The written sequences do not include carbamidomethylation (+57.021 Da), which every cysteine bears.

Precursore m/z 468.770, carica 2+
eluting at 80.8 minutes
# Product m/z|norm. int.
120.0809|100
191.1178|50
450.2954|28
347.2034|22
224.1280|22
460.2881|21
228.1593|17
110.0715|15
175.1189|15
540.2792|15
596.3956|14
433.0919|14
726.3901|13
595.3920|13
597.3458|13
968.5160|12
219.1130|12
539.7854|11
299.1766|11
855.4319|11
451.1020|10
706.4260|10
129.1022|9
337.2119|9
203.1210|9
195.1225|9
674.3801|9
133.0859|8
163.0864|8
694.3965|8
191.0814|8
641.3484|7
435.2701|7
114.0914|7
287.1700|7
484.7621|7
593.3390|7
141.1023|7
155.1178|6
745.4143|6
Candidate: VMITGIFR
Est. probability: 99%
Alternative assignments: none in contention
Molecular formula: C43H73N11O10S | Theoretical neutral mass: 935.5263 Da | Cleavages seen: 4 of 7 | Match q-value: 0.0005 | Protein: DNA replication licensing factor MCM4 (A0A0F7SNT7)
Explained peaks: y1 (175.1189) | y3 (435.2701) | y5 (593.3390) | y6 (706.4260) | b6-H2O (597.3458) | a2 (203.1210) | Imm-F (120.0809)

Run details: The sample was sourced from Phaffia rhodozyma. Recorded for this sample: strain: CBS 6938; material: cells; time: 12 h culture; extract: K-ε-GG ubiquitin remnant peptide enrichment. Peptides were generated by digestion with trypsin. Fragmentation by HCD; spectra measured on Q Exactive HF-X.